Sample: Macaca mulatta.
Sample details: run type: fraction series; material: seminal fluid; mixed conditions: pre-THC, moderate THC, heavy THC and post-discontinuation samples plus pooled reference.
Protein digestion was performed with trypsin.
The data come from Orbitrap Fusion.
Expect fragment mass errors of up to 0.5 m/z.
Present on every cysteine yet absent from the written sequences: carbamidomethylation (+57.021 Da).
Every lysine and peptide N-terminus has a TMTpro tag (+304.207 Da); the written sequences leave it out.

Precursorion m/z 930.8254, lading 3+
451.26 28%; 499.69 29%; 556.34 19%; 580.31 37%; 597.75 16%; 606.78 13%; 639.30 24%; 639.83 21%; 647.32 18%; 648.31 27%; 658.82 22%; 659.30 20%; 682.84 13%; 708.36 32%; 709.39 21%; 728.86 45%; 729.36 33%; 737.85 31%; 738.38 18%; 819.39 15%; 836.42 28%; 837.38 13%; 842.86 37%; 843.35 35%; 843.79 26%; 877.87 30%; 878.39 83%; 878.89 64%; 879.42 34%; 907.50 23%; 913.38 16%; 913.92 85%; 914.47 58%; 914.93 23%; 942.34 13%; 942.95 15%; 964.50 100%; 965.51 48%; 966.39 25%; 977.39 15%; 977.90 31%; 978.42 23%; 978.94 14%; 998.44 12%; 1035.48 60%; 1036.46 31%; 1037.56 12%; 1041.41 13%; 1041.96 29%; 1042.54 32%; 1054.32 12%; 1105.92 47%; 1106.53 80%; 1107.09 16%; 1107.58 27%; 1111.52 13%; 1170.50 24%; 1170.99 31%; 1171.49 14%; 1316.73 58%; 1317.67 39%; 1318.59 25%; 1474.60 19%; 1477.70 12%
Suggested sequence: no peptide assigned
Precursor neutral mass: 2789.454 Da